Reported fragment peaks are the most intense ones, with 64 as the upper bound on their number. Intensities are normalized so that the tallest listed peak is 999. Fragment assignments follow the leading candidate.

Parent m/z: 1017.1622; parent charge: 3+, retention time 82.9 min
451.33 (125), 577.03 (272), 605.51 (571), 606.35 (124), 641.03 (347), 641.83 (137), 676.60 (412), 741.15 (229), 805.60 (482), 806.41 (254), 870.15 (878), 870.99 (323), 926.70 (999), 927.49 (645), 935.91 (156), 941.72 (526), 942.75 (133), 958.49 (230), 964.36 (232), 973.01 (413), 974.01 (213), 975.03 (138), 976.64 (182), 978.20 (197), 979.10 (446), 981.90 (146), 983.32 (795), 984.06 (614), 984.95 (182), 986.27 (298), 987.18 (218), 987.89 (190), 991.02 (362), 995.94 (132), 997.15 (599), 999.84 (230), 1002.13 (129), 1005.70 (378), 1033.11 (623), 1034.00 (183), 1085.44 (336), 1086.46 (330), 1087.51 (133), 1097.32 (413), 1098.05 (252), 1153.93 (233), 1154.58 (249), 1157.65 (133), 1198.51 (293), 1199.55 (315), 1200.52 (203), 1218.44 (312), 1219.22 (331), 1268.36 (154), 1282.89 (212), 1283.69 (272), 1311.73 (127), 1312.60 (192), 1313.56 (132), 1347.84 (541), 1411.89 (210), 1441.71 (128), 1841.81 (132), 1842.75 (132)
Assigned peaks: y1 +K(tmtpro) at 451.33 | y7++ at 577.03 | y8++ +G at 605.51 | y9++ +A at 641.03 | y10++ +A at 676.60 | y11++ +E at 741.15 | y12++ +E at 805.60 | y13++ +E at 870.15 | y14++ +L at 926.70 | y15++ +L at 983.32 | y17++ +EV at 1097.32 | y18++ +L at 1153.93 | y19++ +E at 1218.44 | y20++ +E at 1282.89 | y23+++ +IQE at 979.10 | b8 at 986.27 | b9 +V at 1085.44 | b10 +L at 1198.51 | b11 +L at 1311.73 | b18++ at 978.20 | b21++ +DED at 1157.65 | a8 at 958.49 | a11 at 1283.69 | b8 isotope at 987.18
Potential peptides:
- DIQEEELEVLLEEEAAGGDEDREK(tmtpro) | 0.99
Elemental formula: C121[13C]7H206N30[15N]2O53
Mass error: +2.1 ppm
Explained intensity: 45%
Backbone bonds with an ion: 18 of 23
From protein: Unconventional myosin-IXb (MYO9B, Q13459)
Precursor neutral mass: 3048.465 Da
Residues the ladder does not order: I2-E4, D19-D21, R22-E23

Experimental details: Sample from Homo sapiens. Digestion protease: trypsin. Fragmentation by CID; spectra measured on Orbitrap Fusion Lumos. Expect fragment mass errors of up to 0.5 m/z.